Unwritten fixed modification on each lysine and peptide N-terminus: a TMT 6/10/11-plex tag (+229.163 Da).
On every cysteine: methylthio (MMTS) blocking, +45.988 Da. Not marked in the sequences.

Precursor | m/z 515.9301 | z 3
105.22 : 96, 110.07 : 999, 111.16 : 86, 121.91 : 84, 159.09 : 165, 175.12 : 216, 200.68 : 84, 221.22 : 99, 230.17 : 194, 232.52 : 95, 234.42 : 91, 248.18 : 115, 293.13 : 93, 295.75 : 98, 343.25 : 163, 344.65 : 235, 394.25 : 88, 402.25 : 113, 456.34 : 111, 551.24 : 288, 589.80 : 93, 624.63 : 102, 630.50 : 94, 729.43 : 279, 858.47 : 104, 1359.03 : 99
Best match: LLASDEHCNLR, 99%
Modified residues: only the fixed ones; Mass error: +2.7 ppm; Backbone bonds with an ion: 7 of 10; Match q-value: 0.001; Source protein: Myomesin-1 (MYOM1, A0A5F9D6W1); Order not shown by the fragments: A3-D5, N9-L10
Annotated peaks: 110.07 is Imm-H; 175.12 is y1; 230.17 is cleaved tag; 343.25 is b1; 344.65 is y5^2+; 402.25 is y3; 456.34 is b2; 551.24 is y4; 729.43 is b5; 858.47 is b6

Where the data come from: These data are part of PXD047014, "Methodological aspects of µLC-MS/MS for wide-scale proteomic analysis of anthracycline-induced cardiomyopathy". Organism(s): Oryctolagus cuniculus. The sample: strain: New Zealand White; material: left ventricular myocardium; tmt channels: daunorubicin-treated and saline control, 3 animals each. The digest was prepared with trypsin. Recorded with HCD fragmentation (instrument: Q Exactive).